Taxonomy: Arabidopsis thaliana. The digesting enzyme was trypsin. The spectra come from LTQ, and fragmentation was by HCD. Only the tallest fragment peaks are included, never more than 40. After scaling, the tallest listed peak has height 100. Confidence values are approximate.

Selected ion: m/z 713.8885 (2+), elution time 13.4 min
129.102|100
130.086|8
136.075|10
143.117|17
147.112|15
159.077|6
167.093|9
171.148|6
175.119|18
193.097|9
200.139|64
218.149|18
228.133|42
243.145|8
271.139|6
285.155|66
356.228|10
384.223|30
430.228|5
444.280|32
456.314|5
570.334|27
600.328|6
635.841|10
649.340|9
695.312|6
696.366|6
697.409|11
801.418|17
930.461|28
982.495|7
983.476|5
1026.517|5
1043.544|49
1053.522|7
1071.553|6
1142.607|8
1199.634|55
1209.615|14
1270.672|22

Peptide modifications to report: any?
Yes. Reportable: carbamidomethylation on the N-terminus.

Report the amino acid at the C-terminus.
Lysine, K.

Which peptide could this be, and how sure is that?
[Carbamidomethyl]-VAGVLETNRPDAK (prob. 0.85) / another sequence or form (prob. 0.15)

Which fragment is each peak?
- y1, 147.112
- y2, 218.149
- y4, 430.228
- y7, 801.418
- y8, 930.461
- y9, 1043.544
- y10, 1142.607
- y11, 1199.634
- y12, 1270.672
- y12^2, 635.841
- b2, 228.133
- b3, 285.155
- b4, 384.223
- b11, 1209.615
- y1-NH3, 130.086
- y9-NH3, 1026.517
- a1, 129.102
- a2, 200.139
- a4, 356.228

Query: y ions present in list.
y1, y2, y4, y7, y8, y9, y10, y11 and y12.

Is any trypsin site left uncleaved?
No missed sites.

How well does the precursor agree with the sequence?
The m/z calculates to 713.8861, so the error is +3.4 ppm.